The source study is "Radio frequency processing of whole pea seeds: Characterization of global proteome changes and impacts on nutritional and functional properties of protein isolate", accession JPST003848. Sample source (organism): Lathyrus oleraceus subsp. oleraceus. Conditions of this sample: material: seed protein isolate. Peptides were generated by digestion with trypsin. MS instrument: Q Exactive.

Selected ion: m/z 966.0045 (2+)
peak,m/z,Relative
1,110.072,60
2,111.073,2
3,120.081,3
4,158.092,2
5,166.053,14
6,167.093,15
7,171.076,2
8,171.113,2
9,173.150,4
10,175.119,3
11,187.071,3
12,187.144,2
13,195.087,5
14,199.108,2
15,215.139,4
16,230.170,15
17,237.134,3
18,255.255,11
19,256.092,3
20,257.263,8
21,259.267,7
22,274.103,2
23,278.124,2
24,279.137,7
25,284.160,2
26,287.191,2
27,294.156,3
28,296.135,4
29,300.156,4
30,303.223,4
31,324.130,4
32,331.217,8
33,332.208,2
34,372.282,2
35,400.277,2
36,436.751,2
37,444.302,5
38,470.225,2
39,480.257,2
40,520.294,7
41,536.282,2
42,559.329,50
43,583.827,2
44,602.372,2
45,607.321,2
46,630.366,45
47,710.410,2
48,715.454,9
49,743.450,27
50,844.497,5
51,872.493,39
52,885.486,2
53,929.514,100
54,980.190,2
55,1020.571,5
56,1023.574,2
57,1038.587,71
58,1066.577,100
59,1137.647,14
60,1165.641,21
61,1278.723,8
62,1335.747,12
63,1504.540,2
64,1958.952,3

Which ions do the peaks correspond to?
110.072  immonium H
111.073  immonium H 13C
166.053  y1
167.093  GH-CO internal
171.113  LG internal
187.071  DA internal
195.087  GH internal
215.139  y2-CH4SO
230.170  whole tag
237.134  HV internal
256.092  GES-H2O internal
274.103  GES internal
279.137  y2
294.156  GHV internal
300.156  LDA internal
303.223  a1
324.130  EGH internal
331.217  b1
444.302  b2
559.329  b3
602.372  a4
630.366  b4
715.454  a5
743.450  b5
844.497  a6
872.493  b6
929.514  b7
1066.577  b8
1137.647  a9
1165.641  b9
1278.723  b10
1335.747  b11

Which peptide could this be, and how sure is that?
(tmt)-TLDAIEGHVLGESTLM(ox), secure, 99%

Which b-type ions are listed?
b1, b2, b3, b4, b5, b6, b7, b8, b9, b10 and b11.